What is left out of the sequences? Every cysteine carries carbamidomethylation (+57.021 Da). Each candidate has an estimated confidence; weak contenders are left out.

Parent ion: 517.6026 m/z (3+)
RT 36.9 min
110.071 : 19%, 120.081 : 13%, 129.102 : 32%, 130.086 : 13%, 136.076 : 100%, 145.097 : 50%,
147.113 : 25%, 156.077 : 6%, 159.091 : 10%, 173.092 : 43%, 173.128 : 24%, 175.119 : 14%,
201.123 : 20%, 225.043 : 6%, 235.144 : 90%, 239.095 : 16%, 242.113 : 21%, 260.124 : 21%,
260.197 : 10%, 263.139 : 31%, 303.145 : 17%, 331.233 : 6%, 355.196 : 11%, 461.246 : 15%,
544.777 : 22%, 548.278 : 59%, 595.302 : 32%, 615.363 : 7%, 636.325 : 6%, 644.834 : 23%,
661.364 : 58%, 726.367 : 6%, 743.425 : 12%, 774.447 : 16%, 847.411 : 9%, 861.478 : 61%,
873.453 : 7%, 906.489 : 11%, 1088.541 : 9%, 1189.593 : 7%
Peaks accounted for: 147.113 y1 +K | 260.197 y2 +L | 331.233 y3 +A | 873.453 y7 | 1088.541 y9 +SQ | 544.777 y9(2+) | 1189.593 y10 +T | 595.302 y10(2+) | 644.834 y11(2+) +V | 726.367 y12(2+) +Y | 263.139 b2 +VY | 129.102 y1-H2O | 130.086 y1-NH3 | 636.325 y11-NH3(2+) | 235.144 a2 | 173.128 internal VT-CO | 201.123 internal VT | 110.071 immonium H | 136.076 immonium Y
ID: VYVTSQNHQYALK [0.99]
Modifications: none
Calculated mass: 1549.7889 Da
Precursor error: -1.9 ppm
Explained intensity: 50%
Source protein: Carbamoyl phosphate synthase arginine-specific small chain (A0A0F7SLF5)
Location: 336-348
Protein's organism: Phaffia rhodozyma
Residues whose order the peaks leave open: S5-Q6, N7-Y10
Probably co-isolated: TASLLSNATR, 2+, precursor 517.29. Ions: 173.092 b2 | 175.119 y1 | 260.124 b3 | 461.246 y4 | 548.278 y5 | 661.364 y6 | 774.447 y7 | 861.478 y8

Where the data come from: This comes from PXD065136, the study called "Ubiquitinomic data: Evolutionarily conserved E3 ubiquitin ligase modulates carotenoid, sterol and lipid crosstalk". The origin of the sample is Phaffia rhodozyma. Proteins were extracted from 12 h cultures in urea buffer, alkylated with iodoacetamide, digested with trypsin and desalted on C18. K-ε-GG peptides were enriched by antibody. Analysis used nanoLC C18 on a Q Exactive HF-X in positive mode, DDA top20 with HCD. The proteins were cleaved with trypsin. Instrument: Q Exactive HF-X (fragmentation by HCD).